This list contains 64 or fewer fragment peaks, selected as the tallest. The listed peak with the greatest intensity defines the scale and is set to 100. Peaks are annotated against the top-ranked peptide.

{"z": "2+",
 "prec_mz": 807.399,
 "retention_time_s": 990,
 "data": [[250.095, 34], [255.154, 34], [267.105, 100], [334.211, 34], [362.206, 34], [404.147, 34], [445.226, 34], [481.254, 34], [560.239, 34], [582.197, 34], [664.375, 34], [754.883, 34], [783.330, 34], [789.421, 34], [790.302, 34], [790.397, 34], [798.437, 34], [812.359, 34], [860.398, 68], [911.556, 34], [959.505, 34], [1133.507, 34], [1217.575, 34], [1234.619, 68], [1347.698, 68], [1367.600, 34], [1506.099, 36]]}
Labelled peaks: 789.421 (y7), 860.398 (y8 +A), 959.505 (y9 +V), 1234.619 (y12 +TSS), 1347.698 (y13 +I), 267.105 (b2 +EH), 481.254 (b4 +IT), 255.154 (y2-NH3), 1217.575 (y12-NH3)
Candidates, best first:
1) EHITSSVAQQSSSPR, probability 90%
Chemical formula: C65H108N22O26 | Intensity explained: 44% | Cleavages seen: 6 of 14 | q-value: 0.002 | Measured neutral mass: 1612.783 Da | Order taken from the database: E1-H2, Q9-R15

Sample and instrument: Protein cleavage by trypsin.